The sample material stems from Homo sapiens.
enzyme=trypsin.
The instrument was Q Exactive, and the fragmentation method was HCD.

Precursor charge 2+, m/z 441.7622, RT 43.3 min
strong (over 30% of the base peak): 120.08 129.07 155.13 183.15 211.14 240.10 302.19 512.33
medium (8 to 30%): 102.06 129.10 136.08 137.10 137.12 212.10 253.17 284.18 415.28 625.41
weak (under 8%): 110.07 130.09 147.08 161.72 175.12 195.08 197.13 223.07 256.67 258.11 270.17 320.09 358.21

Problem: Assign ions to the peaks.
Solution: 302.19 y2, 512.33 y4, 240.10 b2-H2O, 183.15 int. LP-CO, 211.14 int. LP, 155.13 y1, 120.08 imm. F, 137.12 y1-H2O, 102.06 a1, 625.41 y5, 284.18 y2-H2O, 415.28 y3, 258.11 b2, 256.67 y4++, 358.21 int. PIF

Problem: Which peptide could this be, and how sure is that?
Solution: EQLPIFK(+8)
P(correct): 99%

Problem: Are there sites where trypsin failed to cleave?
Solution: No missed cleavages.

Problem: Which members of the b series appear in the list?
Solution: b2.

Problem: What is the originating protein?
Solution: Transcription factor A, mitochondrial (TFAM, Q00059), residues 63 to 69.

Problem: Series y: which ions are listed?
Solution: y1, y2, y3, y4 and y5.